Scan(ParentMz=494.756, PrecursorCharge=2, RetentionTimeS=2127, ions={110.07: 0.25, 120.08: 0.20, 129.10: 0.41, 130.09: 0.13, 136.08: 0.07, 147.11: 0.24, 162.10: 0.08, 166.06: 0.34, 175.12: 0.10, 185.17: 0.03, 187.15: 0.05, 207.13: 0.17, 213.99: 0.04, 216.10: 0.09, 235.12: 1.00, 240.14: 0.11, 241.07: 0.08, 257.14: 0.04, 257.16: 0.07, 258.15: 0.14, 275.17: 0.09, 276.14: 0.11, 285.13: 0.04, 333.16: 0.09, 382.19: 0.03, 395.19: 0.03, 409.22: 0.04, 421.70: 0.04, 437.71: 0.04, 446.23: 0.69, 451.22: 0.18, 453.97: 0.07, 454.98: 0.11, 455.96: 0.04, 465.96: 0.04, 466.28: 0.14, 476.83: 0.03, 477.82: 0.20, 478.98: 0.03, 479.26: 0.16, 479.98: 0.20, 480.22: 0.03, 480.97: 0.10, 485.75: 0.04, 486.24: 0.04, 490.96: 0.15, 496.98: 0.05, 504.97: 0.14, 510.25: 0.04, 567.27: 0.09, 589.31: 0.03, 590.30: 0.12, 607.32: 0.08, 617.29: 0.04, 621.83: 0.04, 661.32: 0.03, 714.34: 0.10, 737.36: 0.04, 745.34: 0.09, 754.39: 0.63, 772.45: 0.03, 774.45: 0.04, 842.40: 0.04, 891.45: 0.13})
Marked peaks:
- imm. H, 110.07
- imm. F, 120.08
- y1-H2O, 129.10
- y1-NH3, 130.09
- y1, 147.11
- a2, 207.13
- b2, 235.12
- y4++, 240.14
- internal HF-CO, 257.14
- y2-H2O, 257.16
- y2-NH3, 258.15
- y2, 275.17
- internal FQ, 276.14
- internal HF, 285.13
- internal FQG, 333.16
- b3, 382.19
- b7++, 421.70
- y7-NH3++, 437.71
- y7++, 446.23
- y4, 479.26
- prec-H2O++, 485.75
- prec-NH3++, 486.24
- b4, 510.25
- b5, 567.27
- y5-NH3, 590.30
- y5, 607.32
- b6, 714.34
- y6-NH3, 737.36
- y6, 754.39
- b7, 842.40
- y7, 891.45
Proposed sequence: PHFQGFQK
How sure: confident, 99%
Modified residues: none | Molecular formula: C47H65N13O11 | Monoisotopic mass: 987.4926 Da | Protein's organism: Homo sapiens | Observed mass: 987.497 Da

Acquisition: This one is from Homo sapiens. Fragmentation = HCD.